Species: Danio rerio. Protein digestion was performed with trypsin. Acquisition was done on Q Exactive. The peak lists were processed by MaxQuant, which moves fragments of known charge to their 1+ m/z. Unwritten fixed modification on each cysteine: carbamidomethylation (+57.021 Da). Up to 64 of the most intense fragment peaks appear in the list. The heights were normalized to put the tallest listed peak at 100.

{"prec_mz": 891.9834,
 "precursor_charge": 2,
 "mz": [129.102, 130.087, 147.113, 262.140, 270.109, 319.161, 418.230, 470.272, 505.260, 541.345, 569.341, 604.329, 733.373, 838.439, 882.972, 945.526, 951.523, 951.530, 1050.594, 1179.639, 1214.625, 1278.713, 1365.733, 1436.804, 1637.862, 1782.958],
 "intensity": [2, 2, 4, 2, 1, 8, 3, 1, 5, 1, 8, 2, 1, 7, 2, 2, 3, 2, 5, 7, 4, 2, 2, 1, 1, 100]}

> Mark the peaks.
129.10 [y1-H2O], 130.09 [y1-NH3], 147.11 [y1], 262.14 [y2], 270.11 [internal-PGD], 319.16 [y3], 418.23 [y4], 470.27 [b4], 505.26 [y5], 541.35 [a5], 569.34 [b5], 604.33 [y6], 733.37 [y7], 838.44 [b8], 882.97 [parent-H2O²⁺], 945.53 [y9], 951.52 [b9], 1050.59 [b10], 1179.64 [b11], 1214.63 [y12], 1278.71 [b12], 1365.73 [b13], 1782.96 [parent]

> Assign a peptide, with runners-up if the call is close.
{"AREIVPGDIVEVSVGDK": "confident, 99%"}

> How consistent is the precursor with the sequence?
Theoretical m/z = 891.9834, thus error = 0.0 ppm.